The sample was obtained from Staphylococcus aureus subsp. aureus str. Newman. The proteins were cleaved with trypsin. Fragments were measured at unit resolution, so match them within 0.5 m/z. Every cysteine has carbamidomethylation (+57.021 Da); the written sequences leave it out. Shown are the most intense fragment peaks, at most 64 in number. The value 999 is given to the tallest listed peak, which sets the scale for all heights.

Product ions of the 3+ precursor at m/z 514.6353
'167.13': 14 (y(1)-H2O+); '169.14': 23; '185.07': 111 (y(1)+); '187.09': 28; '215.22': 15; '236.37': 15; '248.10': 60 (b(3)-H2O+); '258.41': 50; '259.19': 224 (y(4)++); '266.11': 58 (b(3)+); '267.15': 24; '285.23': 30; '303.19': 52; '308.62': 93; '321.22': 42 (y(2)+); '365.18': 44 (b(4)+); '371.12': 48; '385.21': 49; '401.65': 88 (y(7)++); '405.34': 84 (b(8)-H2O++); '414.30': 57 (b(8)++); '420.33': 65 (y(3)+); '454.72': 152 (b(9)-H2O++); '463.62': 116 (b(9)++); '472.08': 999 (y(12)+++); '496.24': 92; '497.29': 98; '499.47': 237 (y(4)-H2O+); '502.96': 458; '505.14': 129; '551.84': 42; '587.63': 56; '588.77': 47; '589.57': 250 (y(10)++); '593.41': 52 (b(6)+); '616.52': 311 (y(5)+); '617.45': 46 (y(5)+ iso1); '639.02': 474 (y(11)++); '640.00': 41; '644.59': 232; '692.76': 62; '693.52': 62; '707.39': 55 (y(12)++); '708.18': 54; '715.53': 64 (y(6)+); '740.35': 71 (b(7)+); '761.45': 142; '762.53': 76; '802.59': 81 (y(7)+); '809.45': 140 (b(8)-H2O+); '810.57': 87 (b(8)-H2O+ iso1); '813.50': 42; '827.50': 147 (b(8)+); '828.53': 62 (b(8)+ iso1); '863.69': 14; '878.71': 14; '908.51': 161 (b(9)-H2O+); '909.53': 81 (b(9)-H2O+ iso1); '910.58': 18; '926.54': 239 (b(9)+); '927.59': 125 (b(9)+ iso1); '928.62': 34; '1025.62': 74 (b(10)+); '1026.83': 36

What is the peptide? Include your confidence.
GAHVDLFSVVPVK(+8)R(+10)
P(correct): 0.99